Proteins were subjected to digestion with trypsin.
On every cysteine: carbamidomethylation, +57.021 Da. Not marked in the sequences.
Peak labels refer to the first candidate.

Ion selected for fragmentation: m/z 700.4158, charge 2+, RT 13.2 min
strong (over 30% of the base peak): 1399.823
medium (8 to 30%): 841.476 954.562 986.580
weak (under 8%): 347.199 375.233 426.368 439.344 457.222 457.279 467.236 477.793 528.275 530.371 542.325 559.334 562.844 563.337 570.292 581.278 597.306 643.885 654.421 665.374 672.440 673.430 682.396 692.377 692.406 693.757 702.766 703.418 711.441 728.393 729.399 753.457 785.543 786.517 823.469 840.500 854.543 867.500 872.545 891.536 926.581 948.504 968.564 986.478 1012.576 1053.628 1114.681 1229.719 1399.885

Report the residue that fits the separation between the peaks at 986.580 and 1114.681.
Gap 128.101: lysine (K), residue mass 128.095.

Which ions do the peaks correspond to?
y3 (347.199), b9++ (477.793), b5 (528.275), y5-NH3 (542.325), y5 (559.334), b11++ (562.844), b6-H2O (597.306), y6-H2O (654.421), y6 (672.440), b7 (728.393), b8-H2O (823.469), b8 (841.476), y8-H2O (854.543), y8 (872.545), b9 (954.562), y9-H2O (968.564), y9 (986.580), b10 (1053.628), y10 (1114.681), y11 (1229.719), precursor (1399.823)

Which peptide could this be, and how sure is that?
LGDKNSLILVAEK (0.99)

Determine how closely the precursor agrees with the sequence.
We calculate m/z 700.4114, so the error is +6.3 ppm.